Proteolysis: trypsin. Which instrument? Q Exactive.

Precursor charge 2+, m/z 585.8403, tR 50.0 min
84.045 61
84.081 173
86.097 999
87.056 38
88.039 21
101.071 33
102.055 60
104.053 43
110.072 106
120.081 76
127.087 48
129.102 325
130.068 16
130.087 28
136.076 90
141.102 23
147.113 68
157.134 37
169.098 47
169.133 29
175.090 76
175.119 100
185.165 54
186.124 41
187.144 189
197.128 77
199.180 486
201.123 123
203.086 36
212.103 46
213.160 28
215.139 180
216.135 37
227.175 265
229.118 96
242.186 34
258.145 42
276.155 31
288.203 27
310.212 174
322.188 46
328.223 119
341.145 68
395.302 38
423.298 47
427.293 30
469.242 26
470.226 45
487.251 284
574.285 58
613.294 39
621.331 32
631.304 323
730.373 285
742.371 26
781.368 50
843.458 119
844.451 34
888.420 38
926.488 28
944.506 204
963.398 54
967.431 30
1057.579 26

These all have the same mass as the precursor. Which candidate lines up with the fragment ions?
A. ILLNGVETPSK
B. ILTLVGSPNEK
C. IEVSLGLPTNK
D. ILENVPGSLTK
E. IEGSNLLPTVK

ILTLVGSPNEK, listed as B.

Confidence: 99%
Peak labels: 86.10 is imm(L/I) | 199.18 is a_2 | 129.10 is y_1-H2O | 631.30 is y_6 | 730.37 is y_7 | 487.25 is y_4 | 227.18 is b_2 | 944.51 is y_9 | 187.14 is int. LT-CO | 215.14 is int. LT | 310.21 is b_3-H2O | 84.08 is imm(K-NH3) | 843.46 is y_8 | 328.22 is b_3 | 197.13 is int. LT-H2O | 341.15 is int. PNE | 147.11 is y_1 | 84.05 is imm(E-H2O) | 102.06 is imm(E) | 574.29 is y_5 | 185.17 is int. LV-CO | 423.30 is b_4-H2O | 212.10 is int. PN | 470.23 is y_4-NH3 | 258.15 is y_2-H2O | 613.29 is y_6-H2O | 87.06 is imm(N) | 276.16 is y_2 | 427.29 is int. LTLV | 213.16 is int. LV | 130.09 is y_1-NH3 | 926.49 is y_9-H2O | 469.24 is y_4-H2O | 1057.58 is y_10